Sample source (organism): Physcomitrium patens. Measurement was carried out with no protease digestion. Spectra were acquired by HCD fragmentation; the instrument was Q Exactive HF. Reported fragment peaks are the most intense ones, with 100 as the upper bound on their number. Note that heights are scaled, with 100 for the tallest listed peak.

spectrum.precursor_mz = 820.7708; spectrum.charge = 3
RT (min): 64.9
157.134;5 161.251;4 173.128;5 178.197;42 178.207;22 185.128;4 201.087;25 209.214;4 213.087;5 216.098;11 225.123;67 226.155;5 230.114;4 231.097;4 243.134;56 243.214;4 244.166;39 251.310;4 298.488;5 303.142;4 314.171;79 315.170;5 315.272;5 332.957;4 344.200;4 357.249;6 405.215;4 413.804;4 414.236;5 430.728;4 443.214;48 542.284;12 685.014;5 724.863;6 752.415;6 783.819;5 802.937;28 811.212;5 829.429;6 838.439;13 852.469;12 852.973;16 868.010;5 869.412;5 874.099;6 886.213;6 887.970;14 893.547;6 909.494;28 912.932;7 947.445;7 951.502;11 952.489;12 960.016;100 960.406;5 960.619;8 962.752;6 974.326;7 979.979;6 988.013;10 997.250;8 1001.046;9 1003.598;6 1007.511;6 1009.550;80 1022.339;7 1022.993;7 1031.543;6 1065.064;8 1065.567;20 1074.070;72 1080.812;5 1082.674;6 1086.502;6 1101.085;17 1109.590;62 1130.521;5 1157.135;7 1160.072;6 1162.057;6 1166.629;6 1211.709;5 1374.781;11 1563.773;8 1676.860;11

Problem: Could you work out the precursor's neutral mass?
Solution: Computed: 2459.291 Da. Method: (m/z − 1.00728) × 3.

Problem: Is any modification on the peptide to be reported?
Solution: Yes. Mods: acetylation on the N-terminus.

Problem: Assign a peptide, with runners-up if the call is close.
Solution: (ac)-SIAEVTNVTEYEELARQKLPK, probability 0.99

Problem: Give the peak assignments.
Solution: 157.134 is internal IA-CO, 185.128 is internal IA, 201.087 is internal AE, 213.087 is internal TE-H2O, 216.098 is internal TN, 225.123 is b2-H2O, 226.155 is y2-H2O, 231.097 is internal TE, 243.134 is b2, 244.166 is y2, 314.171 is b3, 357.249 is y3, 414.236 is internal VTNV, 443.214 is b4, 542.284 is b5, 752.415 is y12^2, 802.937 is y13^2, 838.439 is b8-H2O, 852.469 is y14^2, 852.973 is y14^2+i, 909.494 is y15^2, 951.502 is y16-NH3^2, 960.016 is y16^2, 979.979 is b17-NH3^2, 1001.046 is y17-NH3^2, 1009.550 is y17^2, 1065.064 is y18-H2O^2, 1065.567 is y18-NH3^2, 1074.070 is y18^2, 1082.674 is y9, 1101.085 is y19-NH3^2, 1109.590 is y19^2, 1157.135 is y20-H2O^2, 1211.709 is y10, 1374.781 is y11

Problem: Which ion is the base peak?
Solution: m/z 960.016 is identified as y16^2, representing the last 16 residues (TNVTEYEELARQKLPK), charge 2+.

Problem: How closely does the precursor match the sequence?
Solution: m/z (calc) = 820.7709; error = -0.1 ppm.

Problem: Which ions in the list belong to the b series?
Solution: b2, b3, b4 and b5.